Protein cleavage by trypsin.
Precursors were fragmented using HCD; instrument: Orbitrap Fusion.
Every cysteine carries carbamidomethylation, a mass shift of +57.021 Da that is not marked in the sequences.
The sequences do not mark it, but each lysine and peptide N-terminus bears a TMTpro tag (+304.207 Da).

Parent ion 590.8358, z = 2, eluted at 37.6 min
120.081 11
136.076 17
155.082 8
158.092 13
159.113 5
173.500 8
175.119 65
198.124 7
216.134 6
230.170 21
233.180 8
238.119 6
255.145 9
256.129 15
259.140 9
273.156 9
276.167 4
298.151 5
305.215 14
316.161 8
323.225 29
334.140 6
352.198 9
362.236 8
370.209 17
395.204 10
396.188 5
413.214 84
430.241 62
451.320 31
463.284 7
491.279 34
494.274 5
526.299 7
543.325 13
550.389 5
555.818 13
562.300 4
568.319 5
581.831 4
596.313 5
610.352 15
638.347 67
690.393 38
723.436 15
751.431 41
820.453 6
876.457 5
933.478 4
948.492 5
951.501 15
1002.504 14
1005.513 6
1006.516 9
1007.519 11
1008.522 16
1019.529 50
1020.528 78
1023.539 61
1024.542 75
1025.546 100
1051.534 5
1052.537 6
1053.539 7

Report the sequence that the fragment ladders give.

The precursor appears at m/z 590.8358 with charge 2+; its neutral mass is 1179.657 Da.

y ions: C-terminus first, starting mass water plus a proton (19.018):
y1 175.119: +156.101 = R
y2 276.167: +101.048 = T
y4 430.241: +154.074 = possibly G + P
y5 543.325: +113.084 = L/I
y6 690.393: +147.068 = F
What is left from the last y ion to MH+: 490.27 = possibly W, or A + D, or E + G, after taking off the terminal +304.21

Here is the b series, read from the N-terminus and starting from a proton (1.007):
b1 362.236: +361.229 = G with the terminal +304.21
b2 491.279: +129.043 = E
b3 638.347: +147.068 = F
b4 751.431: +113.084 = L/I

Together the steps give GEFL<154.074>TR, with each open stretch written as its mass. Each L may be isoleucine.

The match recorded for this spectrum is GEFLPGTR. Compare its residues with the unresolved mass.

PG accounts for the 154.074 gap (calc. 154.074).
Calculated mass 1179.657 Da; observed 1179.657 Da.

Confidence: 99%
Fragment matches: imm F 120.081, y1-NH3 158.092, y1 175.119, internal PGT-H2O 238.119, internal PGT 256.129, y2-NH3 259.140, y2 276.167, whole tag 305.215, y3-NH3 316.161, b1 362.236, y4-NH3 413.214, y4 430.241, a2 463.284, b2 491.279, y5-NH3 526.299, y5 543.325, p-H2O++ 581.831, a3 610.352, b3 638.347, y6 690.393, a4 723.436, b4 751.431